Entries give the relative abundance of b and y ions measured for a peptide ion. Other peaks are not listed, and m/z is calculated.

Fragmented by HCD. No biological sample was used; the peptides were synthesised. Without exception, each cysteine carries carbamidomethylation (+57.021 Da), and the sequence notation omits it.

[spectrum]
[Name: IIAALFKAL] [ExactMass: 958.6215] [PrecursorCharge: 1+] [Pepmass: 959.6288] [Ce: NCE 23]
m/z | abundance | label
:-: | :-: | :-:
331.234 | 170 | y3
369.250 | 270 | b4
478.302 | 200 | y4
482.334 | 300 | b5
591.386 | 70 | y5
629.402 | 440 | b6
662.424 | 90 | y6
733.461 | 60 | y7
757.497 | 360 | b7
828.534 | 999 | b8

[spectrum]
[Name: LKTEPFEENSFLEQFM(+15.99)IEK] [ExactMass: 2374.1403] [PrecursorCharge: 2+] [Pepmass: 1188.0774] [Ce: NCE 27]
m/z | abundance | label
:-: | :-: | :-:
242.186 | 333 | b2
276.155 | 333 | y2
389.239 | 166 | y3
472.277 | 999 | b4
536.275 | 333 | y4
683.343 | 166 | y5
811.402 | 333 | y6
845.440 | 166 | b7
920.444 | 166 | b15++
940.444 | 333 | y7
952.443 | 666 | y15++
974.483 | 166 | b8
1053.529 | 166 | y8
1401.672 | 166 | y11
1530.714 | 166 | y12
1839.880 | 333 | b15
1903.878 | 500 | y15

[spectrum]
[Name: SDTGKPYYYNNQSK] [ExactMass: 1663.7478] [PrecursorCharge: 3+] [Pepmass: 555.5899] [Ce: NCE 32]
m/z | abundance | label
:-: | :-: | :-:
147.113 | 79 | y1
203.066 | 697 | b2
234.145 | 171 | y2
304.114 | 53 | b3
362.203 | 79 | y3
377.180 | 66 | y6++
476.246 | 263 | y4
489.230 | 26 | b5
538.240 | 26 | b9++
586.283 | 13 | b6
588.770 | 315 | y9++
590.289 | 657 | y5
652.817 | 118 | y10++
681.328 | 105 | y11++
731.852 | 381 | y12++
749.346 | 237 | b7
753.353 | 710 | y6
789.365 | 92 | y13++
912.410 | 171 | b8
916.416 | 315 | y7
1075.473 | 26 | b9
1079.479 | 105 | y8
1176.532 | 999 | y9

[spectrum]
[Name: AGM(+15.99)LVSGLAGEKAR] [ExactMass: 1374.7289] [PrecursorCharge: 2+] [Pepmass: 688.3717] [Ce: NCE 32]
m/z | abundance | label
:-: | :-: | :-:
129.066 | 20 | b2
175.119 | 50 | y1
246.156 | 20 | y2
276.101 | 360 | b3
374.251 | 50 | y3
389.185 | 220 | b4
444.749 | 30 | y9++
488.254 | 90 | b5
494.283 | 40 | y10++
550.825 | 50 | y11++
560.315 | 120 | y5
575.286 | 50 | b6
624.342 | 30 | y12++
631.352 | 170 | y6
652.853 | 30 | y13++
744.436 | 50 | y7
801.458 | 280 | y8
888.490 | 999 | y9
987.558 | 320 | y10
1100.642 | 120 | y11

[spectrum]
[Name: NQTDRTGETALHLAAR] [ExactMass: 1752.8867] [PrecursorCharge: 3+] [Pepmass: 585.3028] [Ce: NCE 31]
m/z | abundance | label
:-: | :-: | :-:
175.119 | 180 | y1
243.109 | 250 | b2
246.156 | 60 | y2
284.172 | 909 | y5++
317.193 | 430 | y3
340.714 | 250 | y6++
344.156 | 20 | b3
376.232 | 100 | y7++
426.756 | 230 | y8++
430.277 | 869 | y4
451.702 | 70 | b8++
459.183 | 10 | b4
491.277 | 20 | y9++
502.226 | 170 | b9++
519.788 | 20 | y10++
537.744 | 120 | b10++
567.336 | 999 | y5
570.312 | 50 | y11++
594.286 | 40 | b11++
615.284 | 10 | b5
648.363 | 110 | y12++
662.816 | 150 | b12++
680.420 | 250 | y6
705.876 | 110 | y13++
719.358 | 50 | b13++
751.457 | 110 | y7
754.876 | 20 | b14++
756.400 | 719 | y14++
773.354 | 10 | b7
790.395 | 20 | b15++
820.429 | 70 | y15++
852.505 | 50 | y8
902.396 | 110 | b8
1003.444 | 40 | b9
1074.481 | 170 | b10
1187.565 | 230 | b11

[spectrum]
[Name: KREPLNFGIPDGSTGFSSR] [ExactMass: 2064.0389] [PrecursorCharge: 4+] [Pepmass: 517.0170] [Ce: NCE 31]
m/z | abundance | label
:-: | :-: | :-:
175.119 | 60 | y1
248.629 | 50 | y4++
262.151 | 70 | y2
285.203 | 10 | b2
312.695 | 50 | b5++
327.664 | 70 | y6++
349.183 | 500 | y3
369.716 | 40 | b6++
414.246 | 20 | b3
443.251 | 60 | b7++
471.761 | 250 | b8++
496.251 | 490 | y4
505.731 | 20 | y10++
528.303 | 929 | b9++
553.273 | 999 | y5
576.830 | 10 | b10++
624.383 | 70 | b5
634.343 | 150 | b11++
654.321 | 280 | y6
662.854 | 180 | b12++
706.370 | 90 | b13++
738.426 | 70 | b6
741.353 | 20 | y7
785.405 | 20 | b15++
798.374 | 30 | y8
885.494 | 20 | b7
913.401 | 20 | y9
942.516 | 80 | b8
1055.600 | 180 | b9

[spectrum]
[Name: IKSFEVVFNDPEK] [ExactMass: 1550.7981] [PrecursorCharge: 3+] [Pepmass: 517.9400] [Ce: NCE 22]
m/z | abundance | label
:-: | :-: | :-:
147.113 | 20 | y1
242.186 | 20 | b2
303.168 | 30 | b5++
352.703 | 130 | b6++
373.208 | 120 | y3
375.177 | 210 | y6++
402.237 | 110 | b7++
424.711 | 180 | y7++
474.245 | 20 | y8++
475.771 | 10 | b8++
488.235 | 60 | y4
590.306 | 10 | b10++
602.278 | 310 | y5
605.329 | 180 | b5
704.398 | 769 | b6
719.864 | 30 | y12++
749.346 | 999 | y6
803.466 | 210 | b7
848.415 | 280 | y7
947.483 | 20 | y8
950.535 | 20 | b8

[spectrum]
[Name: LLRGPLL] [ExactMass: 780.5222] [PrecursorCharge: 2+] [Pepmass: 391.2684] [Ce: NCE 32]
m/z | abundance | label
:-: | :-: | :-:
132.102 | 779 | y1
220.653 | 120 | b4++
227.175 | 70 | b2
245.186 | 30 | y2
269.179 | 200 | b5++
342.239 | 20 | y3
383.277 | 250 | b3
399.260 | 30 | y4
440.298 | 539 | b4
537.351 | 529 | b5
555.361 | 609 | y5
650.435 | 999 | b6
668.445 | 649 | y6

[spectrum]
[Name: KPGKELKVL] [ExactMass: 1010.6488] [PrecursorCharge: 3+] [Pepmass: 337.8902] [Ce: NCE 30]
m/z | abundance | label
:-: | :-: | :-:
132.102 | 676 | y1
226.155 | 129 | b2
231.170 | 419 | y2
283.176 | 612 | b3
327.203 | 676 | b6++
359.265 | 354 | y3
365.247 | 64 | y6++
391.250 | 97 | b7++
393.758 | 129 | y7++
411.271 | 64 | b4
440.784 | 64 | b8++
442.284 | 999 | y8++
472.349 | 129 | y4
601.392 | 97 | y5
653.398 | 580 | b6
729.487 | 64 | y6
781.493 | 64 | b7
786.508 | 193 | y7

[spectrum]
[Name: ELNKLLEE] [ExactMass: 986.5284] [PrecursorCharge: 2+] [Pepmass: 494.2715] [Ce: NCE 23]
m/z | abundance | label
:-: | :-: | :-:
148.060 | 999 | y1
243.134 | 333 | b2
277.103 | 444 | y2
390.187 | 111 | y3
503.271 | 111 | y4
598.356 | 222 | b5
631.366 | 111 | y5
711.440 | 222 | b6
745.409 | 777 | y6
840.483 | 222 | b7

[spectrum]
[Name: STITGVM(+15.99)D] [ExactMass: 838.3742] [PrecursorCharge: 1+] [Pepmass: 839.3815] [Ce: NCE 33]
m/z | abundance | label
:-: | :-: | :-:
189.087 | 60 | b2
281.080 | 999 | y2
302.171 | 40 | b3
380.149 | 170 | y3
403.219 | 90 | b4
437.170 | 80 | y4
460.240 | 120 | b5
538.218 | 220 | y5
559.309 | 70 | b6
651.302 | 30 | y6

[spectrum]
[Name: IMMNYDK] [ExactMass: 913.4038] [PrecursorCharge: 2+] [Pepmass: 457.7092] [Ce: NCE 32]
m/z | abundance | label
:-: | :-: | :-:
147.113 | 160 | y1
245.132 | 130 | b2
262.140 | 390 | y2
425.203 | 480 | y3
539.246 | 410 | y4
670.286 | 999 | y5
801.327 | 789 | y6

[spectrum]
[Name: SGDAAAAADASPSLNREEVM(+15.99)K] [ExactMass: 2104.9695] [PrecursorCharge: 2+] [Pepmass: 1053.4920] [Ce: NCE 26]
m/z | abundance | label
:-: | :-: | :-:
294.148 | 500 | y2
402.162 | 500 | b5
473.199 | 500 | b6
544.236 | 749 | b7
615.273 | 500 | b8
730.300 | 749 | b9
852.915 | 250 | y16++
888.369 | 500 | b11
923.952 | 500 | y18++
1218.615 | 999 | y10
1305.647 | 500 | y11
1376.684 | 749 | y12
1491.711 | 500 | y13
1562.748 | 250 | y14

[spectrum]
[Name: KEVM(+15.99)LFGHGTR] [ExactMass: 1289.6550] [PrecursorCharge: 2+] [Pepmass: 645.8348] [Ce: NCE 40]
m/z | abundance | label
:-: | :-: | :-:
175.119 | 999 | y1
258.145 | 205 | b2
276.167 | 77 | y2
333.188 | 231 | y3
337.672 | 51 | y6++
357.213 | 103 | b3
470.247 | 205 | y4
527.268 | 487 | y5
674.337 | 692 | y6
787.421 | 487 | y7
934.456 | 77 | y8
1033.525 | 51 | y9